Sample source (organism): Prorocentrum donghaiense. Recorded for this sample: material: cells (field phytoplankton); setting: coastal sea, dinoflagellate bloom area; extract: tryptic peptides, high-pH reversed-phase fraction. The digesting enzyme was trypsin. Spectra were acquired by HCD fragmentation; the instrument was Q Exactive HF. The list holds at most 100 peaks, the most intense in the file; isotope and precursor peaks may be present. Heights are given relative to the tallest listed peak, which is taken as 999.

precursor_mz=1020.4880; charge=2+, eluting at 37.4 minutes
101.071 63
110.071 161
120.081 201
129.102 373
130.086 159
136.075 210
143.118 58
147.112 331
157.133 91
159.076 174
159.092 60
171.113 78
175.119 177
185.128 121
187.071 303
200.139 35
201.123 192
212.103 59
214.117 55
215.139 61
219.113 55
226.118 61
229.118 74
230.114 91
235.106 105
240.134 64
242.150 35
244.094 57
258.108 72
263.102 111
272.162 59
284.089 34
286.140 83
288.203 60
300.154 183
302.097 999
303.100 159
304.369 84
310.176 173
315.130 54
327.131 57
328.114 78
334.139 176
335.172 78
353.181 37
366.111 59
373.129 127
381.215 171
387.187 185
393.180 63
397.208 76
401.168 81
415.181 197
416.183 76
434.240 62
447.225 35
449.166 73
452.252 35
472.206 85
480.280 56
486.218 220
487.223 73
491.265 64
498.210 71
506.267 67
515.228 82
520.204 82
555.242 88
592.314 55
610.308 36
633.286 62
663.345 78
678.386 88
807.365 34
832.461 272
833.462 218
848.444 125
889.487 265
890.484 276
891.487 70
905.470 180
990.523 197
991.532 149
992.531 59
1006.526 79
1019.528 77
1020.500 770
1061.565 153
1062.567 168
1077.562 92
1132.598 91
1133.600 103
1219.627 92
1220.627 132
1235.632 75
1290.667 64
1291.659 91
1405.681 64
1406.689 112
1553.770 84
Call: unidentified